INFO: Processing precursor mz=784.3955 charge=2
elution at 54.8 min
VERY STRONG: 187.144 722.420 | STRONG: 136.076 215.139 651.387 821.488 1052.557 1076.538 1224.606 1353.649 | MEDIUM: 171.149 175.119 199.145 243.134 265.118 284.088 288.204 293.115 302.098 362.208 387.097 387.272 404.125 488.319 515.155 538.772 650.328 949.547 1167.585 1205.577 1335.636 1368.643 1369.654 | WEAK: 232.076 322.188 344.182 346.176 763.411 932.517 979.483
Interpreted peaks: imm Y 136.076, y1 175.119, a2 187.144, b2 215.139, int CQ 232.076, int LE 243.134, int YT 265.118, int EGD-H2O 284.088, y2 288.204, int EGD 302.098, b3 344.182, y3 387.272, int GDCQ 404.125, y4 488.319, y5 651.387, y6 722.420, y7 821.488, y8-NH3 932.517, y8 949.547, y9 1052.557, y10 1167.585, y11 1224.606, y12-H2O 1335.636, y12 1353.649
Putative peptide: TLEGDCQVAYTVIR 99%
Modifications: none
Precursor error: +3.3 ppm
Matched intensity: 79%
Backbone bonds with an ion: 12 of 13
Observed mass: 1566.776 Da
Order not fixed by the main ion series: T1-L2

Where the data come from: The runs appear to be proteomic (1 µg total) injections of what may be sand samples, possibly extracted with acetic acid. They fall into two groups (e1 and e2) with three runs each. Protein digestion was performed with trypsin. MS2 fragmentation method: HCD.